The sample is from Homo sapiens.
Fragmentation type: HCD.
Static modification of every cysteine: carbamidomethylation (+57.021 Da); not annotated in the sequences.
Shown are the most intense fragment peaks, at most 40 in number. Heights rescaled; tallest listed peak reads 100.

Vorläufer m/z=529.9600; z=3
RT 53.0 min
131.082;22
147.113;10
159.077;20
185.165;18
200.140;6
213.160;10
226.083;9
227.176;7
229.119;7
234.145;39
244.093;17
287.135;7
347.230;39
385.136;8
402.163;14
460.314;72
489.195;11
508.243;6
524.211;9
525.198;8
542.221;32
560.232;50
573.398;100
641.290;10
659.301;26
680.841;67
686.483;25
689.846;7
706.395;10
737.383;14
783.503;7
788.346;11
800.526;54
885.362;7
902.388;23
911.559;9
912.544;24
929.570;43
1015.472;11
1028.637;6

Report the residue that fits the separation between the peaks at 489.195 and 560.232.
The spacing of 71.037 matches alanine (A), whose residue mass is 71.037.

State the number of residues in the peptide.
Residue count: 15.

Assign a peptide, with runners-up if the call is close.
1. SAQDSAVENLLLLSK, 0.99

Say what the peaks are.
{"147.113": "y1 +K", "234.145": "y2 +S", "347.230": "y3 +L", "460.314": "y4 +L", "573.398": "y5 +L", "686.483": "y6 +L", "800.526": "y7 +N", "929.570": "y8 +E", "1028.637": "y9 +V", "159.077": "b2 +SA", "287.135": "b3 +Q", "402.163": "b4 +D", "489.195": "b5 +S", "560.232": "b6 +A", "659.301": "b7 +V", "788.346": "b8 +E", "902.388": "b9 +N", "1015.472": "b10 +L", "783.503": "y7-NH3", "911.559": "y8-H2O", "912.544": "y8-NH3", "706.395": "y13-H2O^2", "385.136": "b4-NH3", "542.221": "b6-H2O", "641.290": "b7-H2O", "885.362": "b9-NH3", "131.082": "a2", "227.176": "int(LL)", "229.119": "int(VE)", "244.093": "int(QD)"}

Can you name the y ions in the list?
y1, y2, y3, y4, y5, y6, y7, y8 and y9.

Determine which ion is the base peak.
The annotation at m/z 573.398 is y5, which stands for the last 5 residues (LLLSK), charge 1+.